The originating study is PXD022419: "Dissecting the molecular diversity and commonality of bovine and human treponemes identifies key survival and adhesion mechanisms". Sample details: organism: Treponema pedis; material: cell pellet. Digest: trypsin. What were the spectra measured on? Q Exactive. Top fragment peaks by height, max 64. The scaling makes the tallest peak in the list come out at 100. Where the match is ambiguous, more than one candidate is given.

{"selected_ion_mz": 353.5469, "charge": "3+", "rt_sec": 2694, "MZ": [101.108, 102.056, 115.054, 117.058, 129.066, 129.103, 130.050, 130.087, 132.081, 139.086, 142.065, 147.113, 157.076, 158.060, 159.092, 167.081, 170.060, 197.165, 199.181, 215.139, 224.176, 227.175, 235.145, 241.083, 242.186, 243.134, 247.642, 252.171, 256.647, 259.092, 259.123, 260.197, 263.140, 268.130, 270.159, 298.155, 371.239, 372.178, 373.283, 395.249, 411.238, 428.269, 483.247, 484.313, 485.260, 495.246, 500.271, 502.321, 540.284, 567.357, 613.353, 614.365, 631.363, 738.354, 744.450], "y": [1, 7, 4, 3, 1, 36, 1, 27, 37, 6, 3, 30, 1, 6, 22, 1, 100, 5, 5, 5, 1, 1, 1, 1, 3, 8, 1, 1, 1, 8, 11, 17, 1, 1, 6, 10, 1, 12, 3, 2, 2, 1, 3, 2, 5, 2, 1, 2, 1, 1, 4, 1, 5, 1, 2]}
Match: WKIEEIIK
Confidence: 0.70
Other possibilities: WKIEELIK [0.25]
The sequence fits with Ile and with Leu.
Fragment annotation (top candidate): y1 at 147.113; y2 at 260.197; y3 at 373.283; y4 at 502.321; y5 at 631.363; y6 at 744.450; b3 at 428.269; y1-18 at 129.103; y1-17 at 130.087; y2-18 at 242.186; y4-18 at 484.313; y5-18 at 613.353; b2-17 at 298.155; b3-17 at 411.238; b4-17 at 540.284; internal IEE at 372.178; internal IEEI at 485.260; internal KIEE at 500.271; imm(K) at 101.108; imm(E) at 102.056; imm(W) at 159.092